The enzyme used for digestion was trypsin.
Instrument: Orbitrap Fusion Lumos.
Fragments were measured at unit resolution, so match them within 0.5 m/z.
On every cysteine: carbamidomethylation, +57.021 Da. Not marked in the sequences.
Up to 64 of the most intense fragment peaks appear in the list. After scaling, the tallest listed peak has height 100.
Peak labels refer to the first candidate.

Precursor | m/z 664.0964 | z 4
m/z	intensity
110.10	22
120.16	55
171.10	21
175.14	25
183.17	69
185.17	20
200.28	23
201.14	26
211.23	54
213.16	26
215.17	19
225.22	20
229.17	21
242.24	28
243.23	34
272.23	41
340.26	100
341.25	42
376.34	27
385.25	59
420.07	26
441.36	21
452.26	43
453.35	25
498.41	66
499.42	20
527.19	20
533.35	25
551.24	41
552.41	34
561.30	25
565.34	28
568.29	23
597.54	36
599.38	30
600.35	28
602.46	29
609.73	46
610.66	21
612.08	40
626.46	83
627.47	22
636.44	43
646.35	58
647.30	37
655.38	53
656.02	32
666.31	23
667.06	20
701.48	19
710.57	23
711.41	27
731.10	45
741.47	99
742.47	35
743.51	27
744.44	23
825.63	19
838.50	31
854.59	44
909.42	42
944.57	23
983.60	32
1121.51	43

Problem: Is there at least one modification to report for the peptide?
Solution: No modifications to list.

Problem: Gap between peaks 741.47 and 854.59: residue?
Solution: The spacing comes out at 113.12. That corresponds to leucine or isoleucine (L/I), residue mass 113.08.

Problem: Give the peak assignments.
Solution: 175.14 -> y1 +R, 272.23 -> y2 +P, 385.25 -> y3 +L, 498.41 -> y4 +L, 626.46 -> y6 +GA, 741.47 -> y7 +D, 854.59 -> y8 +I, 983.60 -> y9 +E, 597.54 -> y11(2+) +PL, 200.28 -> b2 +AQ, 909.42 -> b8, 1121.51 -> b10 +PD, 561.30 -> b10(2+), 609.73 -> b11(2+) +P, 666.31 -> b12(2+) +L, 731.10 -> b13(2+) +E, 183.17 -> b2-NH3, 527.19 -> b5-NH3, 110.10 -> immonium H, 499.42 -> y4 isotope, 627.47 -> y6 isotope, 742.47 -> y7 isotope

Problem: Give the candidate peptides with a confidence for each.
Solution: AQCLAHDLPDPLEPLEIDGALLPR, probability 0.99